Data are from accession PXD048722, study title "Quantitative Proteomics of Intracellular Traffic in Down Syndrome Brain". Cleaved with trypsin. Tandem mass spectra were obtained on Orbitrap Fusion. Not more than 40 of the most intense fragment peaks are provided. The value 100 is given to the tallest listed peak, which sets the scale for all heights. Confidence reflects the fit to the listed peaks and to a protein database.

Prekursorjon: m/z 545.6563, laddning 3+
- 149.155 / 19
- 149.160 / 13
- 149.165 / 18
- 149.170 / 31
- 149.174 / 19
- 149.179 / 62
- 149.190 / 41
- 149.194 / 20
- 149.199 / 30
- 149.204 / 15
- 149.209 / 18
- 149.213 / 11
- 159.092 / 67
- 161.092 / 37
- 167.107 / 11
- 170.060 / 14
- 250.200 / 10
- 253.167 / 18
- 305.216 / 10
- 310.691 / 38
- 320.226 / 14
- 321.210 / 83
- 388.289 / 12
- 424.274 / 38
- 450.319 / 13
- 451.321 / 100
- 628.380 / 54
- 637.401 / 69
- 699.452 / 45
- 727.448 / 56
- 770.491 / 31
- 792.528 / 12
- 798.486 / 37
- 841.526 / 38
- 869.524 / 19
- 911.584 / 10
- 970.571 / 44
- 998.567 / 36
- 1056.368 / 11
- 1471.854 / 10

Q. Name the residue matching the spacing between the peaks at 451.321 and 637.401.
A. Delta = 186.080; match: tryptophan (W) (residue mass 186.079).

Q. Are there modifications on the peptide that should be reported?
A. Yes, it bears a TMTpro tag on K12.

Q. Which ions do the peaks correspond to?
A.
y(1) +K[TMTpro]: 451.321
y(2) +W: 637.401
b(6): 628.380
b(7) +V: 727.448
b(8) +A: 798.486
b(9) +A: 869.524
b(10) +E: 998.567
y(2)-17(2+): 310.691
b(2)-17: 253.167
a(7): 699.452
a(8): 770.491
a(9): 841.526
a(10): 970.571
imm(W): 159.092
tag ion: 305.216

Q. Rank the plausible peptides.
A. IRVTTGVAAEWK[TMTpro], 0.99

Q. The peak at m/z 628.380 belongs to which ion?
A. The m/z 628.380 peak is b(6), meaning the first 6 residues (IRVTTG), charge 1+.

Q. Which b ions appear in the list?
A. b6, b7, b8, b9 and b10.